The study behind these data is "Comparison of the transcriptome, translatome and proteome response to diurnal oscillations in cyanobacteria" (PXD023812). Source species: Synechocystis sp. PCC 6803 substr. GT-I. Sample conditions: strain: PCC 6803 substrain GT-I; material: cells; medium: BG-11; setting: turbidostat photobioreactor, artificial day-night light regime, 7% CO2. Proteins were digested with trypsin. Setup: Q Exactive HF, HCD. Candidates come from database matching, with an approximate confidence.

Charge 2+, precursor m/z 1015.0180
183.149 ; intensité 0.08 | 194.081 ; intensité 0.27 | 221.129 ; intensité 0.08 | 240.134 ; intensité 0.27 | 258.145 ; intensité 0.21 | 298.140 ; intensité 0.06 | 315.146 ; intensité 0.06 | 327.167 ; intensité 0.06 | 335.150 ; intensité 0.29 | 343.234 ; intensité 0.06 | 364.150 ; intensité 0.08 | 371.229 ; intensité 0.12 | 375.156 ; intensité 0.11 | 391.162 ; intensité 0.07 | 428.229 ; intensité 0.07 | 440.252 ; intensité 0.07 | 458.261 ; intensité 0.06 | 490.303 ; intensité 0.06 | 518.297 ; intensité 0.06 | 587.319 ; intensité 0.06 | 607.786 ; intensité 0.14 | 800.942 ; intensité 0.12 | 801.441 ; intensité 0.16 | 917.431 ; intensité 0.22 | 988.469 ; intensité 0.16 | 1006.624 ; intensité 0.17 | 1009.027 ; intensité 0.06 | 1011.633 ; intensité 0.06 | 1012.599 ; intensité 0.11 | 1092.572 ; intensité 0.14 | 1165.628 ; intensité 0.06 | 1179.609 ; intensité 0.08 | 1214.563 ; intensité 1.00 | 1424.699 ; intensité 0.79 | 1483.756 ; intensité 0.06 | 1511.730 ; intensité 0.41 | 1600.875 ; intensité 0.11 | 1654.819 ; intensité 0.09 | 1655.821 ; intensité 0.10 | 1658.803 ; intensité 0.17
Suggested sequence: GSLLFSPIPEAPLWADC(+57.02)R [strong, 90%]
Formula: C93H141N23O26S | Theoretical neutral mass: 2028.0139 Da | Precursor error: +3.7 ppm | Share of listed intensity explained: 63% | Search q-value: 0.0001
Marked peaks: 1214.56: y10, 1424.70: y12, 1511.73: y13, 335.15: y2, 240.13: b3-18, 917.43: y7, 258.15: b3, 1658.80: y14, 988.47: y8, 607.79: y10(2+), 371.23: b4, 587.32: b6-18, 490.30: a5, 298.14: int(PEA), 343.23: a4, 518.30: b5